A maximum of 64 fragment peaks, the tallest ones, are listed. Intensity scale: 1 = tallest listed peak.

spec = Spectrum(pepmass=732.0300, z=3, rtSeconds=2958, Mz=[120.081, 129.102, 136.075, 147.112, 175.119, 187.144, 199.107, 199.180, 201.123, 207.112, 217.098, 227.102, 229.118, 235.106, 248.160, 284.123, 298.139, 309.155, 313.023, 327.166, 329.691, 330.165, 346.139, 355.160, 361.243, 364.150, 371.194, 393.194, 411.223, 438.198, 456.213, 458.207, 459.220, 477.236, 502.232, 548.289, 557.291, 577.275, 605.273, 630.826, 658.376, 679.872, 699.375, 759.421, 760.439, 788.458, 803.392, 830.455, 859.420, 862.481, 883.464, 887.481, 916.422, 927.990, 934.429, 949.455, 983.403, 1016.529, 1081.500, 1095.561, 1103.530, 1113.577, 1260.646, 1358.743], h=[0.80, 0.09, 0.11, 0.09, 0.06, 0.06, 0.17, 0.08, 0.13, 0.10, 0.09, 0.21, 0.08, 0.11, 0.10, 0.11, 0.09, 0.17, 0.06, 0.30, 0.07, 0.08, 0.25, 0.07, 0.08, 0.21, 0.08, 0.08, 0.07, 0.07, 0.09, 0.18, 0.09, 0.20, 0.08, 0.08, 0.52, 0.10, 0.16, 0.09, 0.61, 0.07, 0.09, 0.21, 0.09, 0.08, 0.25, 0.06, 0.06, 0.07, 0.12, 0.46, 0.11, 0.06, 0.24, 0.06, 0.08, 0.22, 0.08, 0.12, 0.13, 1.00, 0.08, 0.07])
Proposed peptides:
- FSELPTQMFPEGATPAEITK | secure, 99%
Modifications: none | Formula: C99H152N22O32S | Calculated monoisotopic mass: 2193.0664 Da | Protein's organism: Homo sapiens
Fragment annotation:
120.081	imm. F
129.102	y1-H2O+
147.112	y1+
199.107	int PT
207.112	a2+
217.098	b2-H2O+
227.102	int PE
235.106	b2+
248.160	y2+
284.123	int PEG
298.139	int PAE
309.155	int PTQ-H2O
327.166	int PTQ
329.691	y6++
330.165	int SEL
346.139	b3-H2O+
355.160	int PEGA
361.243	y3+
364.150	b3+
411.223	int PAEI
458.207	int PTQM
459.220	b4-H2O+
477.236	b4+
548.289	y11-H2O++
557.291	y11++
605.273	int PTQMF
630.826	y12++
658.376	y6+
759.421	y7+
803.392	b7+
830.455	y8+
859.420	y16++
887.481	y9+
916.422	b8-H2O+
934.429	b8+
1016.529	y10+
1081.500	b9+
1095.561	y11-H2O+
1113.577	y11+
1260.646	y12+

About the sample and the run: Sample origin: Homo sapiens. Peptides were generated by digestion with trypsin. Ion dissociation was performed by HCD.